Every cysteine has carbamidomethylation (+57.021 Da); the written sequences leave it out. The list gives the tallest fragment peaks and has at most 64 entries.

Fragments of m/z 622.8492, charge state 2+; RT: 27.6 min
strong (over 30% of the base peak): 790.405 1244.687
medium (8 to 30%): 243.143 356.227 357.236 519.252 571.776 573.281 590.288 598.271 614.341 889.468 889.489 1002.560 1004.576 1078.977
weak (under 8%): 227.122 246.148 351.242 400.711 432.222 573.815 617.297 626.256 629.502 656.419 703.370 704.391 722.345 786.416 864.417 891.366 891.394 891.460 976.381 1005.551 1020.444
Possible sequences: {"NKLVSLASGAER": "99%"}
Precursor mass error: -3.7 ppm
Explained intensity: 62%
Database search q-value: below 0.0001
From protein: TonB-linked outer membrane protein, SusC/RagA family (SAMN05444388_11739, A0A1M5VFT2)
Observed mass: 1243.684 Da
Peak labels:
m/z 1244.69: precursor+
m/z 790.41: y8+
m/z 889.47: y9+
m/z 519.25: y5+
m/z 614.34: precursor-NH3++
m/z 356.23: b3+
m/z 1002.56: y10+
m/z 590.29: y6+
m/z 243.14: b2+
m/z 432.22: y4+
m/z 703.37: y7+

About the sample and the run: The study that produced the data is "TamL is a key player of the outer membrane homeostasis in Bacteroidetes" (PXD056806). Sample source (organism): Flavobacterium johnsoniae. The sample: medium: CYE medium. Proteolysis: trypsin. These spectra were measured on timsTOF Pro.